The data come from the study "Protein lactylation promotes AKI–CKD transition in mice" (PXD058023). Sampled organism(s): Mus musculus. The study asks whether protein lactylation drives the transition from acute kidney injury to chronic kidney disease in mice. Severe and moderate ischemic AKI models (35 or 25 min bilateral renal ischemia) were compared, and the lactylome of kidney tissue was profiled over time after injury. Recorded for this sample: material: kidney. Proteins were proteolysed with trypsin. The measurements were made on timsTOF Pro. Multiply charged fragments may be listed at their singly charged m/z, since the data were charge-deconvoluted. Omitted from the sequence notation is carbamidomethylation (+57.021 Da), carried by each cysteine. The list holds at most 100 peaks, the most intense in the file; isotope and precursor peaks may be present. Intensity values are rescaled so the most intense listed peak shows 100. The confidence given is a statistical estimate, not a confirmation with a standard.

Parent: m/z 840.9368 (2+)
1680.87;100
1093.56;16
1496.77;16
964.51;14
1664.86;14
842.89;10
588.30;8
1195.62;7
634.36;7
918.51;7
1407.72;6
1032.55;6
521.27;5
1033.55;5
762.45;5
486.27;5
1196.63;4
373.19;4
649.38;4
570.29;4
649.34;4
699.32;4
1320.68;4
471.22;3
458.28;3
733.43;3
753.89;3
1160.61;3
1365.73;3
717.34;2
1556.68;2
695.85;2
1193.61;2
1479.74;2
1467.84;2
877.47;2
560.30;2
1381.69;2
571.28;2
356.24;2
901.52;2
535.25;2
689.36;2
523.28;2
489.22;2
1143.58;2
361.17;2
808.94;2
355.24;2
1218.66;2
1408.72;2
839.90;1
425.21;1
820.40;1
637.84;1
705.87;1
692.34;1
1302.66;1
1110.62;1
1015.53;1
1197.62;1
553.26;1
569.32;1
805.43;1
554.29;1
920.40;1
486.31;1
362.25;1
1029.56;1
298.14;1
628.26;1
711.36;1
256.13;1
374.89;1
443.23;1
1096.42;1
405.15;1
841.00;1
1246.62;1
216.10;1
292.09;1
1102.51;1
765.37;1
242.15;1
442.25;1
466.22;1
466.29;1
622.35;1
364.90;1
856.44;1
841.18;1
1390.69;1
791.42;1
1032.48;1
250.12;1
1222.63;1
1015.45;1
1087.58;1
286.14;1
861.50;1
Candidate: ALMGLYNGQVLCK[hydroxyisobutyryl]K (highly likely)
Modified residues: hydroxyisobutyrylation on K13; Molecular formula: C74H125N19O21S2; Mass error: -8.8 ppm; Backbone bonds with an ion: 11 of 13; Source protein: Trifunctional enzyme subunit alpha, mitochondrial (Hadha, Q8BMS1); Organism: Mus musculus; Neutral mass: 1679.859 Da
Annotation:
mz,ion
373.19,b4
486.27,b5
521.27,y3
634.36,y4
649.34,b6
733.43,y5
805.43,y13 2+
820.40,b8
861.50,y6
918.51,y7
1015.53,y8-NH3
1032.55,y8
1143.58,b11-NH3
1160.61,b11
1195.62,y9
1365.73,y11
1479.74,y12-NH3
1496.77,y12